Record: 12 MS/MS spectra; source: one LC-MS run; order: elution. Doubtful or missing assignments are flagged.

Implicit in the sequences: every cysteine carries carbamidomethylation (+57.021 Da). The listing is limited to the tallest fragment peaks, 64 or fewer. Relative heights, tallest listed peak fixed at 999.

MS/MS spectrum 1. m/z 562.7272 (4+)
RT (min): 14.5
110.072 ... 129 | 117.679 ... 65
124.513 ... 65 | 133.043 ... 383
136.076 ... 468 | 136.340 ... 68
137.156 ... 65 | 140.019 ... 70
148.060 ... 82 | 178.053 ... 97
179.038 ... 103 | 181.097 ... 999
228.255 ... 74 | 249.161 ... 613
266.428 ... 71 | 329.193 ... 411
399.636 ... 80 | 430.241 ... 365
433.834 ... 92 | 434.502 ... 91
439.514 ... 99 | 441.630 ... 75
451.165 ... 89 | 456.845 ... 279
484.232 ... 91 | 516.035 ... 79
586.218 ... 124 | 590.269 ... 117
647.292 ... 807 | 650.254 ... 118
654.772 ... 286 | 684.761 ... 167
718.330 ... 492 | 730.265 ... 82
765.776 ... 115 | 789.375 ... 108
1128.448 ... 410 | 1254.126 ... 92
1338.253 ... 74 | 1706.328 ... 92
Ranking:
1) GRSPSDCCHNQCAAGCTGPR [very likely]
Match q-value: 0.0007
Source protein: Epidermal growth factor receptor (Egfr, Q01279)
Fragment ions: 329.193 is y3 | 430.241 is y4 | 590.269 is y5 | 647.292 is y6 | 718.330 is y7 | 789.375 is y8 | 586.218 is b10^2 | 650.254 is b11^2 | 433.834 is b11^3 | 730.265 is b12^2 | 765.776 is b13^2 | 110.072 is Imm-H | 133.043 is Imm-C(cam)

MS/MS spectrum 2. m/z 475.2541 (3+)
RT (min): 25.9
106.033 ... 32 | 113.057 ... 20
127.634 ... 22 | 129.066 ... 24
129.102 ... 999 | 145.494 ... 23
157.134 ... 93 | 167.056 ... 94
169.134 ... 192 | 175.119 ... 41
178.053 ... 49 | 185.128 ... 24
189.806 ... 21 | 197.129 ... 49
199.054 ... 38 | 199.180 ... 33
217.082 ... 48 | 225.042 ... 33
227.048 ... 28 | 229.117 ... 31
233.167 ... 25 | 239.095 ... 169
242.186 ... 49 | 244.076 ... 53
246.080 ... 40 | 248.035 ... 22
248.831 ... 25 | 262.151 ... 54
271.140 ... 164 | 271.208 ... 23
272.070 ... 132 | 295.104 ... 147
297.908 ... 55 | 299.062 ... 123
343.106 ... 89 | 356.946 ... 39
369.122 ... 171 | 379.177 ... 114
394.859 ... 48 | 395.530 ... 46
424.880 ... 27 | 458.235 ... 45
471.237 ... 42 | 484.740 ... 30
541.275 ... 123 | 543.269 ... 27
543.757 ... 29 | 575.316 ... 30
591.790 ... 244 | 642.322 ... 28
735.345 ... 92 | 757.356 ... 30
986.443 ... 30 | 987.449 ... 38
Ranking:
1) LKPVGGHCALESR [very likely]
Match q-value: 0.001
Source protein: Factor VII-activating protease (Habp2, Q8K0D2)
Fragment ions: 175.119 is y1 | 262.151 is y2 | 575.316 is y5 | 735.345 is y6 | 986.443 is y9 | 591.790 is y11^2 | 394.859 is y11^3 | 242.186 is b2 | 987.449 is y9 iso1

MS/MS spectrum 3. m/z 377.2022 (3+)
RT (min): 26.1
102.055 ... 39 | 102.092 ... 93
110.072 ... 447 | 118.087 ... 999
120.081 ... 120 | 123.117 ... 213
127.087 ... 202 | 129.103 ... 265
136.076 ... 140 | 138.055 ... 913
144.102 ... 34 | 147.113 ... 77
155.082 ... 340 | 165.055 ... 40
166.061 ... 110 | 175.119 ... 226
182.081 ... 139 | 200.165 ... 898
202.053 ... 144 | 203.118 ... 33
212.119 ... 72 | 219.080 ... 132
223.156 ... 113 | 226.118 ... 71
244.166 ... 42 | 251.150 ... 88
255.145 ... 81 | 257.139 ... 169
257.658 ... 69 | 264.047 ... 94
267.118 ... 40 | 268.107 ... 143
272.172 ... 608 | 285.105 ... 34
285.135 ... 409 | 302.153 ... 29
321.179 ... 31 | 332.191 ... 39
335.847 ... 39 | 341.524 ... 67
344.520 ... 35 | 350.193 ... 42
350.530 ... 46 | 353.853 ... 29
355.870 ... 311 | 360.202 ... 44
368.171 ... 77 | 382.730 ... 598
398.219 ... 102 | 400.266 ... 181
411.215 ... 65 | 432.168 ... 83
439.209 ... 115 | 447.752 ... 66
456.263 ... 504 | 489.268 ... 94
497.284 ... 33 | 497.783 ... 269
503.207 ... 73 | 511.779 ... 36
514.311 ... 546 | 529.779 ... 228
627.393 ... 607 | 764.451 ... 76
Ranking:
1) AM[Oxidation]FHINKPR [near certain]
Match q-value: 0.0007
Source protein: Fetuin-B (Fetub, Q9QXC1)
Fragment ions: 175.119 is y1 | 272.172 is y2 | 400.266 is y3 | 514.311 is y4 | 257.658 is y4^2 | 627.393 is y5 | 764.451 is y6 | 382.730 is y6^2 | 456.263 is y7^2 | 529.779 is y8^2 | 219.080 is b2 | 503.207 is b4 | 255.145 is y2-NH3 | 497.284 is y4-NH3 | 447.752 is y7-NH3^2 | 497.783 is y8-CH4SO^2 | 155.082 is b2-CH4SO | 302.153 is b3-CH4SO | 439.209 is b4-CH4SO | 355.870 is p-CH4SO^3 | 398.219 is internal FHI | 432.168 is internal M[Oxidation]FH | 110.072 is Imm-H | 120.081 is Imm-F

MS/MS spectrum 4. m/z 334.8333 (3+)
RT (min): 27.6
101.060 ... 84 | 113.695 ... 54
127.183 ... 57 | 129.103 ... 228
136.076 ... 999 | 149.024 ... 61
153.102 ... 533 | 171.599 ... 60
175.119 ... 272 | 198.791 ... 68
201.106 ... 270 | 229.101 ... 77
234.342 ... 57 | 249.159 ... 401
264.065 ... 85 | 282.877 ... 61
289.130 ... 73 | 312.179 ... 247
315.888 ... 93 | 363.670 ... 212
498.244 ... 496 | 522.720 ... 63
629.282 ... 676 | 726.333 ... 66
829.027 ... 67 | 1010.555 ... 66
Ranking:
1) IYPMGEHR [near certain]
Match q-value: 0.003
Source protein: Secretogranin-1 (Chgb, P16014)
Fragment ions: 175.119 is y1 | 312.179 is y2 | 498.244 is y4 | 629.282 is y5 | 726.333 is y6 | 363.670 is y6^2 | 249.159 is a2 | 201.106 is internal PM-CO | 229.101 is internal PM | 136.076 is Imm-Y

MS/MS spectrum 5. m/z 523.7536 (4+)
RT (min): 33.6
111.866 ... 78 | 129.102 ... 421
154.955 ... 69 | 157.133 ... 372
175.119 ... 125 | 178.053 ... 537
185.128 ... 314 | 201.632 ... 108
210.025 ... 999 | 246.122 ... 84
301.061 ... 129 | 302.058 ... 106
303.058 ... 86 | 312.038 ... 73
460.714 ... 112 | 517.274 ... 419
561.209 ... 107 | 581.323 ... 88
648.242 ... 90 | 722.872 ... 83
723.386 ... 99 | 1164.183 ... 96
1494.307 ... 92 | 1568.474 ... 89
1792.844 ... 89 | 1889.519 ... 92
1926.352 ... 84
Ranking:
1) REDCSPADKPYIEEARR [very likely]
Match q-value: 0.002
Source protein: Carboxymethylenebutenolidase homolog (Cmbl, Q8R1G2)
Fragment ions: 175.119 is y1 | 201.632 is y3^2 | 517.274 is y8^2 | 581.323 is y9^2 | 561.209 is b4 | 648.242 is b5

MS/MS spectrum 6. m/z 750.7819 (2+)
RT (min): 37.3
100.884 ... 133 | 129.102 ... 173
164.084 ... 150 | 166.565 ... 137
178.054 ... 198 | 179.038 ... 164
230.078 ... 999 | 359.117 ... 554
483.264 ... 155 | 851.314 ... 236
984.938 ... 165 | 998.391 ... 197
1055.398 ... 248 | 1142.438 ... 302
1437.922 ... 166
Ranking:
1) NDESGFMNDDDNK [very likely]
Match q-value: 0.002
Source protein: Pro-MCH (Pmch, P56942)
Fragment ions: 851.314 is y7 | 998.391 is y8 | 1055.398 is y9 | 1142.438 is y10 | 230.078 is b2 | 359.117 is b3 | 129.102 is y1-H2O

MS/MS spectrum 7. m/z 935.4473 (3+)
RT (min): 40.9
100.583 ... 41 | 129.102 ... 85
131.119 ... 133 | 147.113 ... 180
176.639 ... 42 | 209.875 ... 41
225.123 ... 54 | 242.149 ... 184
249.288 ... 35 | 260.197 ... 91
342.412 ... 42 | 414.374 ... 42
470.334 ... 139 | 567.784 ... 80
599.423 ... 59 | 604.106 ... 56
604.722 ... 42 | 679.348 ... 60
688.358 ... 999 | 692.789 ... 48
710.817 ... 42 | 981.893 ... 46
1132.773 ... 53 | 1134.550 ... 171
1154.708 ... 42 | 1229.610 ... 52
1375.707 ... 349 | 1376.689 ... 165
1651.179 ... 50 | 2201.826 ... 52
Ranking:
1) YM[Oxidation]CENQATISSKLQTCCDKPLLK [toss-up]
Fragment ions: 147.113 is y1 | 260.197 is y2 | 470.334 is y4 | 567.784 is y9^2 | 1375.707 is y11 | 688.358 is y11^2 | 129.102 is y1-H2O | 679.348 is y11-H2O^2 | 242.149 is internal LQ

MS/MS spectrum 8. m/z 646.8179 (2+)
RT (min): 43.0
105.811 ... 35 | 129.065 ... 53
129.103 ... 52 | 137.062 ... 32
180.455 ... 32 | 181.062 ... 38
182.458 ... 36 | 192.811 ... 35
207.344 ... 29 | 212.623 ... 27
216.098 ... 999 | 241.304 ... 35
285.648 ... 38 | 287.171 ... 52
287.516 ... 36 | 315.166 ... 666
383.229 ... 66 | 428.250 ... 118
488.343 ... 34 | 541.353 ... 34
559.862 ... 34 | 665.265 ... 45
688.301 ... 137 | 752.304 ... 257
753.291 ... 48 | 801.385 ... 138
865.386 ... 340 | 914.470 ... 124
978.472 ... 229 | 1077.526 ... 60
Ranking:
1) QSVLM[Oxidation]VEEWR [very likely]
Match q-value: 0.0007
Source protein: Calcium homeostasis modulator protein 3 (Calhm3, J3QMI4)
Fragment ions: 865.386 is y6 | 978.472 is y7 | 216.098 is b2 | 315.166 is b3 | 428.250 is b4 | 801.385 is y6-CH4SO | 914.470 is y7-CH4SO | 287.171 is a3

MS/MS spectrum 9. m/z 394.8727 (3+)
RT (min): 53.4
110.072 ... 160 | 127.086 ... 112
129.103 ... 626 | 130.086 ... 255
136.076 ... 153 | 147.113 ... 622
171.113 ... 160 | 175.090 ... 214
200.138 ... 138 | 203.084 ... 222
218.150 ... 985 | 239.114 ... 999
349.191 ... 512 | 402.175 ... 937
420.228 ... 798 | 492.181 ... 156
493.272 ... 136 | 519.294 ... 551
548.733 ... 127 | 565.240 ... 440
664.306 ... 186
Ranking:
1) THYYVVAMAK [near certain]
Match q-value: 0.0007
Source protein: Inhibitor of carbonic anhydrase (Inhca, Q9DBD0)
Fragment ions: 147.113 is y1 | 218.150 is y2 | 349.191 is y3 | 420.228 is y4 | 519.294 is y5 | 239.114 is b2 | 402.175 is b3 | 565.240 is b4 | 664.306 is b5 | 129.103 is y1-H2O | 130.086 is y1-NH3 | 200.138 is y2-H2O | 171.113 is internal VA | 175.090 is internal AM-CO | 203.084 is internal AM | 110.072 is Imm-H | 136.076 is Imm-Y

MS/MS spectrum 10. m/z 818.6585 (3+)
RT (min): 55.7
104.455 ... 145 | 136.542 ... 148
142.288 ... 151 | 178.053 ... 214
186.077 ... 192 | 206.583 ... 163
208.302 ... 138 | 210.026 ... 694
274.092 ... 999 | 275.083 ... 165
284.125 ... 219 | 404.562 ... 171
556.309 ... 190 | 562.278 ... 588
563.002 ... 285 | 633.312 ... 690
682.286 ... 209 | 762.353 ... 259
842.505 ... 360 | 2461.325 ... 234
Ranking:
1) GGCVEEEDAGSPADGCTEAGGCLR [toss-up]
Fragment ions: 562.278 is y5 | 633.312 is y6 | 762.353 is y7 | 682.286 is y13^2 | 275.083 is b3 | 284.125 is internal PAD

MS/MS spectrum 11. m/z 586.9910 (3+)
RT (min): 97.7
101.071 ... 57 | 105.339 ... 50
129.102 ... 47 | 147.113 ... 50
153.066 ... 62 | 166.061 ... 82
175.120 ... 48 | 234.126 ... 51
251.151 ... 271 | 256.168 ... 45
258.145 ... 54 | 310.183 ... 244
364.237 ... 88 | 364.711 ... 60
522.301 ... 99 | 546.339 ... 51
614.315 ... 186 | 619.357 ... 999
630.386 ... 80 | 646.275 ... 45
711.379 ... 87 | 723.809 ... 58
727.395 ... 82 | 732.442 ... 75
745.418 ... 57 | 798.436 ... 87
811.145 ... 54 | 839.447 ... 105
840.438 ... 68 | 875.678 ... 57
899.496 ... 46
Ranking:
1) IHLISM[Oxidation]QSTIPYALR [near certain]
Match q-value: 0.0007
Source protein: Fibrinogen gamma chain (Fgg, Q8VCM7)
Fragment ions: 175.120 is y1 | 522.301 is y4 | 619.357 is y5 | 310.183 is y5^2 | 732.442 is y6 | 251.151 is b2 | 364.237 is b3 | 711.379 is b6 | 839.447 is b7 | 546.339 is b5-H2O | 101.071 is Imm-Q

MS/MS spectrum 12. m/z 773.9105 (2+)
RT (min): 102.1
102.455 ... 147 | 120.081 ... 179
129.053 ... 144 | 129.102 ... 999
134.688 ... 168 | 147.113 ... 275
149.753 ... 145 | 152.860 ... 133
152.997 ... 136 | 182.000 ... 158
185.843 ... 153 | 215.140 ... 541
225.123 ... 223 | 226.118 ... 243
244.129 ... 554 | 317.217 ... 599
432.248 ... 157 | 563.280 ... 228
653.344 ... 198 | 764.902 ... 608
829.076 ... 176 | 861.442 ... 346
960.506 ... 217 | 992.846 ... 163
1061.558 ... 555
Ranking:
1) EIDKTVGQLMDGLK [near certain]
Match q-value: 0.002
Source protein: Autotaxin (Enpp2, Q9R1E6)
Fragment ions: 147.113 is y1 | 317.217 is y3 | 432.248 is y4 | 563.280 is y5 | 861.442 is y8 | 960.506 is y9 | 1061.558 is y10 | 129.102 is y1-H2O | 225.123 is b2-H2O | 215.140 is a2 | 764.902 is p-H2O^2 | 244.129 is internal DK

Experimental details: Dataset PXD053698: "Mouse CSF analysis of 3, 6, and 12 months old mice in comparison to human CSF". Species listed for the study: Homo sapiens and Mus musculus. The study develops an improved cisterna magna sampling method that yields larger volumes of blood-free cerebrospinal fluid from individual mice. Mouse CSF from wild-type mice at 3, 6 and 12 months, including repeated sampling of the same mice, was profiled by label-free proteomics and compared with human CSF from subjects without neurological disease. Protein cleavage by trypsin. The instrument was Q Exactive, and the fragmentation method was HCD.